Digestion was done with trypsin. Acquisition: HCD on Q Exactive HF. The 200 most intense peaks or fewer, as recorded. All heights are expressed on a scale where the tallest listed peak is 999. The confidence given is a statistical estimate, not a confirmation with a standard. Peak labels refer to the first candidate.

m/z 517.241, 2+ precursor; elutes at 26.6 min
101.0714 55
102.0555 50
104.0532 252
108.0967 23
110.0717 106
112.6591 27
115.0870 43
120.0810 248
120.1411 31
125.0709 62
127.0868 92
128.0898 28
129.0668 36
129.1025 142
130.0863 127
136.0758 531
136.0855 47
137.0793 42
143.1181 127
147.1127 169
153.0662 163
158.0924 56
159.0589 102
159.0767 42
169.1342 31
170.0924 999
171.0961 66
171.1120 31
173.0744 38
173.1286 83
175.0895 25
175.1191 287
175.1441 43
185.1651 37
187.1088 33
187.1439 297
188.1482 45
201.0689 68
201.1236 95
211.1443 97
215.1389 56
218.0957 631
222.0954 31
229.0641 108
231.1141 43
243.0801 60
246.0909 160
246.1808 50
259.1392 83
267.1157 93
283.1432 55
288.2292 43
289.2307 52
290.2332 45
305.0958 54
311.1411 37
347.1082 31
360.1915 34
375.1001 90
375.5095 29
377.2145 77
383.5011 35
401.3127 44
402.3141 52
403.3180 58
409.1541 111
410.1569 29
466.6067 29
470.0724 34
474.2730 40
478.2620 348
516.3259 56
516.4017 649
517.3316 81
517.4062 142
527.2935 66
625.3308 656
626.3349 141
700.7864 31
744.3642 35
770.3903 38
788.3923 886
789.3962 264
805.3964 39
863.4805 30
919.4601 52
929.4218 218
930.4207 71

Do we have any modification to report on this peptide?
No modifications to list.

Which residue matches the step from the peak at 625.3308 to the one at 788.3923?
A gap of 163.0615 fits tyrosine (Y), residue mass 163.0633.

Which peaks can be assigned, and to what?
- y1 +R, 175.1191
- y3 +TT, 377.2145
- y4 +T, 478.2620
- y5 +F, 625.3308
- y6 +Y, 788.3923
- b2 +NM, 246.0909
- b3 +Y, 409.1541
- y1-NH3, 158.0924
- y2-NH3, 259.1392
- y3-NH3, 360.1915
- y6-H2O, 770.3903
- b2-NH3, 229.0641
- a2, 218.0957
- internal-YF-CO, 283.1432
- internal-YF, 311.1411
- imm(M), 104.0532
- imm(F), 120.0810
- imm(Y), 136.0758
- imm(Y) isotope, 137.0793
- b3 isotope, 410.1569
- y5 isotope, 626.3349
- y6 isotope, 789.3962

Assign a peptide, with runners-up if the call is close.
NMYFTTTR
Confidence in the match: high

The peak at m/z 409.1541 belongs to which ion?
m/z 409.1541 represents b3, namely the first 3 residues (NMY), charge 1+.

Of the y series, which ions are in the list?
y1, y3, y4, y5 and y6.

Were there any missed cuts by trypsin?
Missed sites: 0.